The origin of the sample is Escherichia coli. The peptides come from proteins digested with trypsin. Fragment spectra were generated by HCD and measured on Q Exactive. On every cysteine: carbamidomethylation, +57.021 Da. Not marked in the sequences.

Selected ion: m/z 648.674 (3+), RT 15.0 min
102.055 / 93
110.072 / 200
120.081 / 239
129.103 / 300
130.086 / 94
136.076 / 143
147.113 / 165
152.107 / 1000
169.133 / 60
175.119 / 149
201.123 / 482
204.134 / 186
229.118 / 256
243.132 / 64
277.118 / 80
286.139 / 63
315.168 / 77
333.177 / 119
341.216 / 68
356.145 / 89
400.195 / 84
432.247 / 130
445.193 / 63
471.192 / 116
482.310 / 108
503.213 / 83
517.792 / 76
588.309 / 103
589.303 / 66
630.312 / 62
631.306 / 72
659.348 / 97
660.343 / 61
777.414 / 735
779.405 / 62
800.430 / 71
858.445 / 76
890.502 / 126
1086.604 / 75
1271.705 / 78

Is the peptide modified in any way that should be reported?
Yep: crotonylation on K10.

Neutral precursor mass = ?
(m/z − 1.00728) × 3 = 1943.000 Da.

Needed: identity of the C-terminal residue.
Lysine, i.e. K.

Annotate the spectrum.
y1 (147.11), y6 (777.41), y7 (890.50), y8 (1086.60), y10 (1271.71), y13^2+ (779.41), y15^2+ (858.45), b2 (229.12), b3 (286.14), y1-H2O (129.10), y1-NH3 (130.09), a2 (201.12), internal PEE (356.15), internal PEEF (503.21), internal PEEFK (631.31), imm E (102.06), imm F (120.08)

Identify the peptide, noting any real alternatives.
VEGTASQGQK(cr)IPEEFKK
Certainty: high

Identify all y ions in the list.
y1, y6, y7, y8, y10, y13 and y15.

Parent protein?
Periplasmic pH-dependent serine endoprotease DegQ (degQ, P39099), residues 58 to 74.

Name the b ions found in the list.
b2 and b3.

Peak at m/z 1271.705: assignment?
m/z 1271.705 = y10; the last 10 residues (GQKIPEEFKK), charge 1+.